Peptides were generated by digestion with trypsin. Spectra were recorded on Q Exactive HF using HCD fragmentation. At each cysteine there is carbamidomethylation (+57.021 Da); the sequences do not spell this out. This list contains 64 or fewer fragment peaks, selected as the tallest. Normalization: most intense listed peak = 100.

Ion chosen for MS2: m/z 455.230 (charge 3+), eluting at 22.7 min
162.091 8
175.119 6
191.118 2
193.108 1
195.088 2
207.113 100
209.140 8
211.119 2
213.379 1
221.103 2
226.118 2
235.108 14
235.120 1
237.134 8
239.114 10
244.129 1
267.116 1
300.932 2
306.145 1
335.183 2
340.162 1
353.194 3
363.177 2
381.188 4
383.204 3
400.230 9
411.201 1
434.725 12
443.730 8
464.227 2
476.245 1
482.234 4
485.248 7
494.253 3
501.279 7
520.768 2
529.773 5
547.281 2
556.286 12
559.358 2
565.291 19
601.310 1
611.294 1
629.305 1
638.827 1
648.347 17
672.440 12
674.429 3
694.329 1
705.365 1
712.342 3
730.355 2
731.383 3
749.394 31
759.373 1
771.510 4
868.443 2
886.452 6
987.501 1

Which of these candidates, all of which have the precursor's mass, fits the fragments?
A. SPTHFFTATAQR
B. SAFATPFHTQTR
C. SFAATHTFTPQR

C: SFAATHTFTPQR. Matched ions (b and y): 2 for A, 8 for B and 14 for C.

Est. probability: 0.99
Explained peaks: y1 = 175.119 | a2 = 207.113 | TH-CO internal = 211.119 | TH-H2O internal = 221.103 | PQ internal = 226.118 | b2 = 235.108 | TH internal = 239.114 | AAT internal = 244.129 | b3 = 306.145 | THT internal = 340.162 | AATH internal = 381.188 | y3-NH3 = 383.204 | y3 = 400.230 | ATHT internal = 411.201 | y7-H2O²⁺ = 434.725 | y7²⁺ = 443.730 | y8-H2O²⁺ = 485.248 | y8²⁺ = 494.253 | y4 = 501.279 | y9-H2O²⁺ = 520.768 | y9²⁺ = 529.773 | y10-H2O²⁺ = 556.286 | y10²⁺ = 565.291 | y11²⁺ = 638.827 | y5 = 648.347 | y6-H2O = 731.383 | y6 = 749.394 | y7-H2O = 868.443 | y7 = 886.452 | y8 = 987.501